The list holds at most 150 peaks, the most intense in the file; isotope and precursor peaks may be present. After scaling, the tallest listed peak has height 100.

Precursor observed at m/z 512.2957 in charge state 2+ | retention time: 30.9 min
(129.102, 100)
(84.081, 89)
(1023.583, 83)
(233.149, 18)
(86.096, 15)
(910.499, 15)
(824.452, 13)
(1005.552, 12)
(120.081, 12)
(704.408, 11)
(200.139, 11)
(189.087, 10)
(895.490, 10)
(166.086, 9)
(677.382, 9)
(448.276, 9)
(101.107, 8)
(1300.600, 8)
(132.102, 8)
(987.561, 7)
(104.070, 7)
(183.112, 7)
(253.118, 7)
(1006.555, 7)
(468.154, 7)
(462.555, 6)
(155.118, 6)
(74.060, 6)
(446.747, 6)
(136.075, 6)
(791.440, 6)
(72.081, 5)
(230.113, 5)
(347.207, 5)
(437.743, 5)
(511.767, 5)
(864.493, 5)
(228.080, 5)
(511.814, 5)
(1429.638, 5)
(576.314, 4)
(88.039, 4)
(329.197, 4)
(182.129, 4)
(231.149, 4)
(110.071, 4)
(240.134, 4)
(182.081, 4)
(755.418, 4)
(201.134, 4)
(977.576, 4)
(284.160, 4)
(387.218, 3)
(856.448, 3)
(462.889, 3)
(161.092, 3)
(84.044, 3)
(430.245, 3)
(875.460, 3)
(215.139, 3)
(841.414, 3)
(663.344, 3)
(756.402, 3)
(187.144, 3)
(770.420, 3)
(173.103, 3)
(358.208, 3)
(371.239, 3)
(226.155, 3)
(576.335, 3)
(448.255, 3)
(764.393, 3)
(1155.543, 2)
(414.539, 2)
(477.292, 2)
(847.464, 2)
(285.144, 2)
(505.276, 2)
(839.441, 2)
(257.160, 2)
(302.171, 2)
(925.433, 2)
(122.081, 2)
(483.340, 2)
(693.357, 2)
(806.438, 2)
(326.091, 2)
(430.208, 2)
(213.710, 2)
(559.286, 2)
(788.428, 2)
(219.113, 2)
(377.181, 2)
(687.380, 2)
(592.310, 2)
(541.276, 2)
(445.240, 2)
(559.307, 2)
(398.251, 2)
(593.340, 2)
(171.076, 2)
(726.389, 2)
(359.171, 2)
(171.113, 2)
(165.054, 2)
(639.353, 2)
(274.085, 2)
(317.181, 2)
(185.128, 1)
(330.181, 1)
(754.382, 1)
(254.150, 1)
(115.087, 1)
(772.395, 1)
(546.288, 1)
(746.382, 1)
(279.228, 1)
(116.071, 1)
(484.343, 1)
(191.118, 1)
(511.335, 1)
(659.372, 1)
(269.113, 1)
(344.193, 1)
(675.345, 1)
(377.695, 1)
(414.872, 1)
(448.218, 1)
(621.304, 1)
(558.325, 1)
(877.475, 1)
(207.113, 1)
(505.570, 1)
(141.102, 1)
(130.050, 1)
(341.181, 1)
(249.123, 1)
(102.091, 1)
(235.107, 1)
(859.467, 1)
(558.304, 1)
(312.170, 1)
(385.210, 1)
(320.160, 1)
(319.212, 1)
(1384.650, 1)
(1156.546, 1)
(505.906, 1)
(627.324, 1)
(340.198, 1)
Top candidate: KAFTQKSTL (99%)
Intensity explained: 50%
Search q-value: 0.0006
Stretches of unproven order: none
Annotation: 132.102 -> y1 | 233.149 -> y2 | 448.276 -> y4 | 576.335 -> y5 | 677.382 -> y6 | 824.452 -> y7 | 895.490 -> y8 | 200.139 -> b2 | 347.207 -> b3 | 448.255 -> b4 | 576.314 -> b5 | 704.408 -> b6 | 791.440 -> b7 | 446.747 -> b8++ | 215.139 -> y2-H2O | 302.171 -> y3-H2O | 558.325 -> y5-H2O | 559.307 -> y5-NH3 | 659.372 -> y6-H2O | 806.438 -> y7-H2O | 877.475 -> y8-H2O | 182.129 -> b2-H2O | 183.112 -> b2-NH3 | 329.197 -> b3-H2O | 330.181 -> b3-NH3 | 430.245 -> b4-H2O | 558.304 -> b5-H2O | 559.286 -> b5-NH3 | 687.380 -> b6-NH3 | 344.193 -> b6-NH3++ | 387.218 -> b7-H2O++ | 875.460 -> b8-NH3 | 437.743 -> b8-H2O++ | 101.107 -> a1 | 319.212 -> a3 | 1023.583 -> p | 317.181 -> int(KST) | 320.160 -> int(AFT) | 340.198 -> int(TQK-H2O) | 358.208 -> int(TQK) | 359.171 -> int(FTQ-H2O) | 377.181 -> int(FTQ) | 445.240 -> int(TQKS) | 448.218 -> int(AFTQ) | 505.276 -> int(FTQK) | 74.060 -> T immonium | 84.044 -> Q-NH3 immonium | 84.081 -> K-NH3 immonium | 86.096 -> L/I immonium | 120.081 -> F immonium

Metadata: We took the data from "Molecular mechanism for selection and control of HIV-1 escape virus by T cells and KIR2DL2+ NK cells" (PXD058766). Species listed for the study: Homo sapiens and Human immunodeficiency virus 1. Recorded for this sample: strain: CD4.221-C*12:02; material: B lymphoblastoid cells; treatment: HIV-1 NL4-3 infection; genotype: virus wild type; time: 3 days post infection; extract: HLA class I peptides (W6/32 immunoprecipitation); fraction: odd fraction pool. These peptides were analyzed without prior protease digestion. The spectra were recorded on Q Exactive HF.